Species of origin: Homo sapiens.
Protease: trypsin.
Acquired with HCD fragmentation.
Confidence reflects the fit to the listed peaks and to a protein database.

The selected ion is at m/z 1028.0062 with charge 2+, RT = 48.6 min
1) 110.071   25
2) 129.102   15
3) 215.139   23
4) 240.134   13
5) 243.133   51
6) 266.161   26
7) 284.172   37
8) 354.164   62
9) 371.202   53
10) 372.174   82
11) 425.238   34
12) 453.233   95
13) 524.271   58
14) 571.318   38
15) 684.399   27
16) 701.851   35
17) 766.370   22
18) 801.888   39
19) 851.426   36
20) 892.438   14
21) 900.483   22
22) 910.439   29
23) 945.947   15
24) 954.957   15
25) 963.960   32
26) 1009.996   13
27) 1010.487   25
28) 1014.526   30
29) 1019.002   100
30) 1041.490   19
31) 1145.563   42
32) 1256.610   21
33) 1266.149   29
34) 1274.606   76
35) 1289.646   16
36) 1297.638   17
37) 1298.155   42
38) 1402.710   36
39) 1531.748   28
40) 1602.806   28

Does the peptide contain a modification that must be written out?
Affirmative: cyclisation to pyroglutamate on the N-terminus.

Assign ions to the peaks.
y2 +HK 284.172
y3 +S 371.202
y5 +SL 571.318
y6 +L 684.399
y8 +SE 900.483
y9 +N 1014.526
y10 +M 1145.563
y11 +E 1274.606
y12 +K 1402.710
y12^2+ 701.851
y13 +E 1531.748
y13^2+ 766.370
y14^2+ +A 801.888
y15^2+ +V 851.426
b3 +(pyro)-QIE 354.164
b4 +V 453.233
b5 +A 524.271
b8 +EKE 910.439
b9 +M 1041.490
b17^2+ 954.957
y1-H2O 129.102
y2-H2O 266.161
y11-H2O 1256.610
y17-NH3^2+ 963.960
b8-H2O 892.438
b17-H2O^2+ 945.947
a4 425.238
precursor-H2O^2+ 1019.002
int(IE-CO) 215.139
int(IE) 243.133
imm. H 110.071

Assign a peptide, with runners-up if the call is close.
(pyro)-QIEVAEKEMNSELSLSHK
Probability correct: 99%

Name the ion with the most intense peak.
Peak m/z 1019.002 -> precursor-H2O^2+: the whole peptide after loss of water.

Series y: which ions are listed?
y2, y3, y5, y6, y8, y9, y10, y11, y12, y13, y14 and y15.

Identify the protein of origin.
POTE ankyrin domain family member B2 (POTEB2, H3BUK9), residues 463 to 480; it is shared, with other genes numbering 1.

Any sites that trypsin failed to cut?
Total missed: 1 (after K7).